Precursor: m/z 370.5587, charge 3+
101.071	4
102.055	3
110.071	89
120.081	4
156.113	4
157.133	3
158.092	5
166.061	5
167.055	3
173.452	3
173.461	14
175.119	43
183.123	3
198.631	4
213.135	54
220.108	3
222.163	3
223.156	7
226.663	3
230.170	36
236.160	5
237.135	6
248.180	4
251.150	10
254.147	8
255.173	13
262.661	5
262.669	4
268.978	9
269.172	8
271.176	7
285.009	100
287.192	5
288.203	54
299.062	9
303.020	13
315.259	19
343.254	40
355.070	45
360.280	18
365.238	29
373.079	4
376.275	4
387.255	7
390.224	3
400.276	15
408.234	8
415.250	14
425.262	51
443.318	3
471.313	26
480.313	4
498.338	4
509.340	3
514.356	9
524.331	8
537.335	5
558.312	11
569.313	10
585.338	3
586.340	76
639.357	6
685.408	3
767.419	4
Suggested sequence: [+229.1629]-IQDVHLR (near certain, 99%)
PTMs: a TMT 6/10/11-plex tag on the N-terminus | Molecular formula: C46[13C]4H85N14[15N]O13 | Calculated monoisotopic mass: 1108.6556 Da | Mass error: -1.2 ppm | Share of listed intensity explained: 58% | Cleavages seen: 6 of 6 | Protein: Intermembrane lipid transfer protein VPS13D (VPS13D, Q5THJ4) | Protein positions: 152-158 | Observed mass: 1108.654 Da | Order taken from the database: none
Peaks accounted for: imm H at 110.07; b3 at 586.34; y3++ at 213.14; y2 at 288.20; y3 at 425.26; y1 at 175.12; b1 at 343.25; cleaved tag at 230.17; b2 at 471.31; a1 at 315.26; b3-NH3 at 569.31; int. HL at 251.15; y4 at 524.33; y3-NH3 at 408.23; int. HL-CO at 223.16; y2-NH3 at 271.18; y5 at 639.36; int. VH at 237.14; y1-NH3 at 158.09; y6 at 767.42; imm Q at 101.07; y4++ at 262.67; b4 at 685.41; a2 at 443.32

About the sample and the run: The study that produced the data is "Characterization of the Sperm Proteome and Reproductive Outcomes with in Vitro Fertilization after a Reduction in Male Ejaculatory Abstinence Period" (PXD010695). The material is from Homo sapiens. Conditions of this sample: material: sperm from semen; clinical group: normal. The peptides result from digestion with trypsin. For these measurements the instrument was Orbitrap Fusion and fragmentation was done by HCD.